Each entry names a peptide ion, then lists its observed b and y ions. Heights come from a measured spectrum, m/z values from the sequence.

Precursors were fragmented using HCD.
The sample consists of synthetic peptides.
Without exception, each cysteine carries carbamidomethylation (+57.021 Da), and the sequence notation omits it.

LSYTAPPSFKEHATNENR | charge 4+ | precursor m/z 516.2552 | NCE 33
175.119 -> 4 y1
201.123 -> 15 b2
289.162 -> 13 y2
418.204 -> 2 y3
421.199 -> 4 y7 2+
477.232 -> 12 y12 3+
509.583 -> 56 y13 3+
532.247 -> 8 y4
533.262 -> 2 y14 3+
549.768 -> 5 y9 2+
623.302 -> 9 y10 2+
633.295 -> 15 y5
666.818 -> 13 y11 2+
704.332 -> 17 y6
715.345 -> 69 y12 2+
763.871 -> 100 y13 2+
765.883 -> 1 b14 2+
799.390 -> 14 y14 2+
841.391 -> 20 y7
849.913 -> 6 y15 2+
970.434 -> 13 y8
1098.529 -> 4 y9
1245.597 -> 2 y10
1332.629 -> 3 y11
1429.682 -> 5 y12

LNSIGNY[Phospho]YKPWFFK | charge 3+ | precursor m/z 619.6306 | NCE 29
147.113 -> 11 y1
228.134 -> 28 b2
294.181 -> 17 y2
315.166 -> 12 b3
362.694 -> 1 y5 2+
441.250 -> 10 y3
627.329 -> 3 y4
629.788 -> 5 y8 2+
686.810 -> 10 y9 2+
715.321 -> 100 y10 2+
724.382 -> 47 y5
771.863 -> 21 y11 2+
815.379 -> 34 y12 2+
852.477 -> 8 y6
855.889 -> 2 b13 2+
872.400 -> 15 y13 2+
1015.540 -> 10 y7
1258.570 -> 2 y8
1372.613 -> 1 y9
1429.634 -> 9 y10

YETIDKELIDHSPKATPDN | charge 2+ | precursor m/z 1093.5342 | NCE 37
133.061 -> 3 y1
248.088 -> 20 y2
293.113 -> 100 b2
345.140 -> 90 y3
394.161 -> 72 b3
446.188 -> 22 y4
507.245 -> 4 b4
622.272 -> 5 b5
645.320 -> 8 y6
722.851 -> 5 b12 2+
742.373 -> 32 y7
750.367 -> 5 b6
829.405 -> 10 y8
879.409 -> 28 b7
966.464 -> 13 y9
992.494 -> 16 b8
1081.491 -> 8 y10
1105.578 -> 5 b9
1194.575 -> 5 y11
1220.604 -> 11 b10
1307.659 -> 5 y12
1357.663 -> 8 b11
1444.695 -> 14 b12

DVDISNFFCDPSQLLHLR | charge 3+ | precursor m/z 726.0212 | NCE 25
175.119 -> 3 y1
215.103 -> 18 b2
288.203 -> 2 y2
330.130 -> 37 b3
425.262 -> 5 y3
443.214 -> 8 b4
482.290 -> 7 y8 2+
530.246 -> 4 b5
538.346 -> 3 y4
539.804 -> 3 y9 2+
619.819 -> 9 y10 2+
651.430 -> 2 y5
693.353 -> 28 y11 2+
766.888 -> 20 y12 2+
791.357 -> 4 b7
823.909 -> 24 y13 2+
867.425 -> 100 y14 2+
923.967 -> 19 y15 2+
963.573 -> 16 y8
981.481 -> 72 y16 2+
1078.600 -> 3 y9
1238.631 -> 5 y10
1385.699 -> 3 y11

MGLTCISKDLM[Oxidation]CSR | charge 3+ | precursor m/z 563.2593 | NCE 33
175.119 -> 7 y1
189.069 -> 44 b2
262.151 -> 5 y2
302.153 -> 17 b3
403.201 -> 4 b4
422.182 -> 13 y3
463.215 -> 12 y7 2+
506.731 -> 30 y8 2+
563.273 -> 27 y9 2+
569.217 -> 13 y4
643.289 -> 58 y10 2+
676.316 -> 2 b6
682.301 -> 20 y5
693.812 -> 85 y11 2+
750.354 -> 21 y12 2+
778.865 -> 100 y13 2+
797.328 -> 35 y6
925.423 -> 13 y7
1006.470 -> 2 b9
1012.455 -> 42 y8
1125.539 -> 12 y9
1285.570 -> 3 y10
1386.617 -> 1 y11

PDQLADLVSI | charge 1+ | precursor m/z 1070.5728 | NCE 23
341.146 -> 7 b3
454.230 -> 9 b4
525.267 -> 15 b5
640.294 -> 26 b6
730.435 -> 1 y7
753.378 -> 41 b7
852.446 -> 100 b8
858.493 -> 2 y8
939.478 -> 26 b9

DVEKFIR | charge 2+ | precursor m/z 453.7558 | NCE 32
175.119 -> 21 y1
215.103 -> 25 b2
282.187 -> 6 y4 2+
288.203 -> 11 y2
346.708 -> 7 y5 2+
396.242 -> 14 y6 2+
435.271 -> 54 y3
563.366 -> 57 y4
619.309 -> 3 b5
692.409 -> 100 y5

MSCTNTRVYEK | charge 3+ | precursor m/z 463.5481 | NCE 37
147.113 -> 83 y1
219.080 -> 17 b2
220.113 -> 2 y3 2+
276.155 -> 30 y2
398.222 -> 4 y6 2+
439.219 -> 24 y3
455.243 -> 13 y7 2+
505.767 -> 24 y8 2+
538.287 -> 12 y4
585.782 -> 29 y9 2+
629.298 -> 41 y10 2+
694.388 -> 15 y5
795.436 -> 31 y6
909.479 -> 63 y7
1010.527 -> 100 y8
1113.482 -> 4 b9
1170.557 -> 3 y9

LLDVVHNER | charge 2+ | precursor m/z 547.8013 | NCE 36
175.119 -> 18 y1
227.175 -> 24 b2
278.135 -> 19 y4 2+
304.162 -> 5 y2
327.670 -> 15 y5 2+
342.202 -> 50 b3
377.204 -> 10 y6 2+
418.204 -> 23 y3
434.717 -> 14 y7 2+
441.271 -> 5 b4
491.259 -> 14 y8 2+
555.263 -> 73 y4
654.332 -> 66 y5
753.400 -> 39 y6
868.427 -> 100 y7
981.511 -> 15 y8

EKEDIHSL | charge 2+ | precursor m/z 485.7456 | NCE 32
110.071 -> 100 imm(H)
132.102 -> 26 y1
219.134 -> 87 y2
258.145 -> 8 b2
356.193 -> 82 y3
376.682 -> 21 b6 2+
387.187 -> 10 b3
420.198 -> 45 b7 2+
421.224 -> 25 y7 2+
469.277 -> 42 y4
502.214 -> 12 b4
584.304 -> 42 y5
615.298 -> 8 b5
713.346 -> 88 y6
752.357 -> 17 b6
839.389 -> 8 b7
841.441 -> 6 y7

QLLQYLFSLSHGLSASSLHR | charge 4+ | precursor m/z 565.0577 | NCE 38
156.593 -> 4 y2 2+
175.119 -> 41 y1
242.150 -> 46 b2
300.167 -> 5 y5 2+
312.178 -> 20 y2
355.234 -> 15 b3
425.262 -> 13 y3
483.293 -> 15 b4
512.294 -> 23 y4
532.783 -> 53 y10 2+
576.299 -> 30 y11 2+
599.326 -> 32 y5
632.841 -> 7 y12 2+
670.363 -> 14 y6
676.357 -> 42 y13 2+
749.892 -> 48 y14 2+
757.395 -> 55 y7
870.479 -> 24 y8
927.501 -> 100 y9
1064.560 -> 19 y10
1151.592 -> 17 y11

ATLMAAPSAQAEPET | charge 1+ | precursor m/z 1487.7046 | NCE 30
249.108 -> 4 y2
286.176 -> 10 b3
346.161 -> 93 y3
417.217 -> 21 b4
475.203 -> 11 y4
488.254 -> 55 b5
559.291 -> 68 b6
674.299 -> 9 y6
743.376 -> 14 b8
745.336 -> 6 y7
814.413 -> 17 b9
929.421 -> 100 y9
942.471 -> 21 b10
1000.458 -> 20 y10
1013.508 -> 23 b11
1071.495 -> 7 y11
1142.551 -> 15 b12

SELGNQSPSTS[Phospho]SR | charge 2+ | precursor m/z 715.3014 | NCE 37
175.119 -> 28 y1
217.082 -> 100 b2
262.151 -> 40 y2
330.166 -> 11 b3
357.645 -> 8 y6 2+
387.187 -> 8 b4
501.230 -> 10 b5
714.282 -> 40 y6
801.314 -> 7 y7
813.374 -> 9 b8
1100.437 -> 18 y10

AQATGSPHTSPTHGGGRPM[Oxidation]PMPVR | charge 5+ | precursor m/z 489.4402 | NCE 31
175.119 -> 22 y1
200.103 -> 59 b2
271.140 -> 8 b3
371.240 -> 6 y3
422.214 -> 2 y7 2+
436.553 -> 43 y12 3+
470.236 -> 6 y13 3+
502.587 -> 14 y14 3+
531.598 -> 8 y15 3+
557.286 -> 24 y10 2+
565.280 -> 25 y16 3+
585.797 -> 100 y11 2+
599.333 -> 6 y5
610.967 -> 27 y17 3+
643.317 -> 51 y18 3+
654.327 -> 22 y12 2+
672.328 -> 4 y19 3+
691.335 -> 24 y20 3+
704.850 -> 6 y13 2+
725.018 -> 6 y21 3+
753.377 -> 18 y14 2+
796.893 -> 16 y15 2+
843.422 -> 2 y7
847.417 -> 24 y16 2+
849.409 -> 2 b18 2+
915.946 -> 4 y17 2+
938.433 -> 2 b10